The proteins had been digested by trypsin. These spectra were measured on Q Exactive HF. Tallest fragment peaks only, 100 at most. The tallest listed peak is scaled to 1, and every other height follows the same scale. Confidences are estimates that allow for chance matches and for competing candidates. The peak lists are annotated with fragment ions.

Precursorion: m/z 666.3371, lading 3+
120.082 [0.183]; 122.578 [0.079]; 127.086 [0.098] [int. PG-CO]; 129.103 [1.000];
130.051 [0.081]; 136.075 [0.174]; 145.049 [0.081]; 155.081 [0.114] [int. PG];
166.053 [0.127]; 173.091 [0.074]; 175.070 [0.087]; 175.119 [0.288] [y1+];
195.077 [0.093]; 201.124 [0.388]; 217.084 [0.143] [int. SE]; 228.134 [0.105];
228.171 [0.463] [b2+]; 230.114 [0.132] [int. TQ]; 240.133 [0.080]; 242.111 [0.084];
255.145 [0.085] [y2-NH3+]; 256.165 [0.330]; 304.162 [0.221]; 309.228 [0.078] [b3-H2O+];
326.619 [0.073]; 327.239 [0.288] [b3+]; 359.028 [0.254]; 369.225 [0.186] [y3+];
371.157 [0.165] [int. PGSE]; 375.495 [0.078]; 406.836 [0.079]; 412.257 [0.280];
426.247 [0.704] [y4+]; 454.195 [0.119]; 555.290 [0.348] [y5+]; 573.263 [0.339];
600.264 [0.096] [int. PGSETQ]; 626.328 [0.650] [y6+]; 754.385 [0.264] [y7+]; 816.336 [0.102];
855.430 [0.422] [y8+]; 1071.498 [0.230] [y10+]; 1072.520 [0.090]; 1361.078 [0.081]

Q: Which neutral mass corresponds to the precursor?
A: Mass (neutral) 1995.989 Da, computed as (m/z − 1.00728) × 3.

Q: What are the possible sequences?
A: VKVPGSETQSETQAEGPPR, 99%

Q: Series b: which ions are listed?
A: b2 and b3.

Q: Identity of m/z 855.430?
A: For m/z 855.430, the assignment is y8+: the last 8 residues (TQAEGPPR), charge 1+.